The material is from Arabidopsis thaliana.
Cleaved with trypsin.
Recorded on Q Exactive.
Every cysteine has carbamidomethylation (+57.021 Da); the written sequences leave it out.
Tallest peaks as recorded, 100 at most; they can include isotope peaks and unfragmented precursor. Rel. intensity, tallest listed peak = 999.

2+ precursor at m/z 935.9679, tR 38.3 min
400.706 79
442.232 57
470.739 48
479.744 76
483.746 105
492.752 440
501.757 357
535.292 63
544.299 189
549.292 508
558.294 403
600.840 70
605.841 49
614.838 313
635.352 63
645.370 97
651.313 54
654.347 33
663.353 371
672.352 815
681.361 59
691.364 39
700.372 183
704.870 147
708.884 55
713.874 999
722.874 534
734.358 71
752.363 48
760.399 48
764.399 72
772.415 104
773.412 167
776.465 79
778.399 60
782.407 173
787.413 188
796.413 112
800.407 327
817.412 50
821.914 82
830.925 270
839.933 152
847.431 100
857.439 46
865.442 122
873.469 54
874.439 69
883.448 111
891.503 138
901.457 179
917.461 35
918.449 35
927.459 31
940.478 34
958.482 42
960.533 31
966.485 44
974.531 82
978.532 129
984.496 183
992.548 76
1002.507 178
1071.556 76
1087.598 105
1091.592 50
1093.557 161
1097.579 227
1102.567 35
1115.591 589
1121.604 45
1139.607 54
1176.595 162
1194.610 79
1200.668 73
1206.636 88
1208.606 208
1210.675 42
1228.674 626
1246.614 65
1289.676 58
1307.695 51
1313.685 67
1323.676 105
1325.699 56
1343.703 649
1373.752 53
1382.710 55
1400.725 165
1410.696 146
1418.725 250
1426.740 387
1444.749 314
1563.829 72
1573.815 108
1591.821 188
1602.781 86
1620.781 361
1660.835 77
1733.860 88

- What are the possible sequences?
  * HLSDPLHTTIIDTFSSS - 99%

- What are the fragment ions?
  * 442.232 = b8-18^2
* 492.752 = b9-18^2
* 501.757 = b9^2
* 549.292 = b10-18^2
* 558.294 = b10^2
* 605.841 = b11-18^2
* 614.838 = b11^2
* 635.352 = a6
* 663.353 = b6
* 672.352 = b12^2
* 713.874 = b13-18^2
* 722.874 = b13^2
* 772.415 = a7
* 782.407 = b7-18
* 787.413 = b14-18^2
* 796.413 = b14^2
* 800.407 = b7
* 830.925 = b15-18^2
* 839.933 = b15^2
* 874.439 = b16-18^2
* 883.448 = b16^2
* 901.457 = b8
* 927.459 = parent-17^2
* 984.496 = b9-18
* 1002.507 = b9
* 1087.598 = a10
* 1097.579 = b10-18
* 1115.591 = b10
* 1210.675 = b11-18
* 1228.674 = b11
* 1325.699 = b12-18
* 1343.703 = b12
* 1400.725 = y13-18
* 1418.725 = y13
* 1426.740 = b13-18
* 1444.749 = b13
* 1563.829 = a14
* 1573.815 = b14-18
* 1591.821 = b14
* 1602.781 = y15-18
* 1620.781 = y15
* 1660.835 = b15-18
* 1733.860 = y16

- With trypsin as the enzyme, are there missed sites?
  No.

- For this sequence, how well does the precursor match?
  Theoretical m/z = 935.9627, thus error = +5.6 ppm.

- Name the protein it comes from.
  Chlorophyll a-b binding protein CP29.1, chloroplastic (LHCB4.1, Q07473), residues 274 to 290 (not unique: other genes encoding it, 3).